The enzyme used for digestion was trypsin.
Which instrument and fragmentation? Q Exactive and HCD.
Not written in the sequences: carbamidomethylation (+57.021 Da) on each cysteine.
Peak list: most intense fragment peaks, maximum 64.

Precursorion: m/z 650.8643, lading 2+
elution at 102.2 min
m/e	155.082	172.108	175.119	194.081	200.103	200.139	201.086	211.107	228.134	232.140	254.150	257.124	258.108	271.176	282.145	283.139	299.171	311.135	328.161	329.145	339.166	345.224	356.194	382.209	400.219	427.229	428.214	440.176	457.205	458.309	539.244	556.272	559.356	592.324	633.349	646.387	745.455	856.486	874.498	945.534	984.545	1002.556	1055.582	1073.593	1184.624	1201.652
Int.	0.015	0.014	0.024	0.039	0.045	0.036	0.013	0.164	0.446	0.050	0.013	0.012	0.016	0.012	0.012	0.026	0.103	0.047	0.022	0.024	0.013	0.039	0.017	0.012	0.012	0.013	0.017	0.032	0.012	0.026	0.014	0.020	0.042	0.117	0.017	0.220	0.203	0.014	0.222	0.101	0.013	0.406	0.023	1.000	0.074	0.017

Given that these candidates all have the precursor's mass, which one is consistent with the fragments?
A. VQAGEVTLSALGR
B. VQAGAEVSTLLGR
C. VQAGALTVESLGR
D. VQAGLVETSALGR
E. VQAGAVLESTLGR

Select B (VQAGAEVSTLLGR). The matched b and y ions number 10 for A, 17 for B, 12 for C, 10 for D and 12 for E.

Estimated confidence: near certain, 99%
Interpreted peaks: 172.108 (internal QA-CO); 175.119 (y1); 200.103 (internal QA); 200.139 (a2); 201.086 (internal AE); 211.107 (b2-NH3); 228.134 (b2); 232.140 (y2); 257.124 (internal QAG); 258.108 (internal GAE); 271.176 (a3); 282.145 (b3-NH3); 299.171 (b3); 328.161 (internal QAGA); 329.145 (internal AGAE); 339.166 (b4-NH3); 345.224 (y3); 356.194 (b4); 427.229 (b5); 458.309 (y4); 539.244 (b6-NH3); 556.272 (b6); 559.356 (y5); 592.324 (y12-H2O(2+)); 646.387 (y6); 745.455 (y7); 856.486 (y8-H2O); 874.498 (y8); 945.534 (y9); 984.545 (y10-H2O); 1002.556 (y10); 1055.582 (y11-H2O); 1073.593 (y11); 1184.624 (y12-NH3); 1201.652 (y12)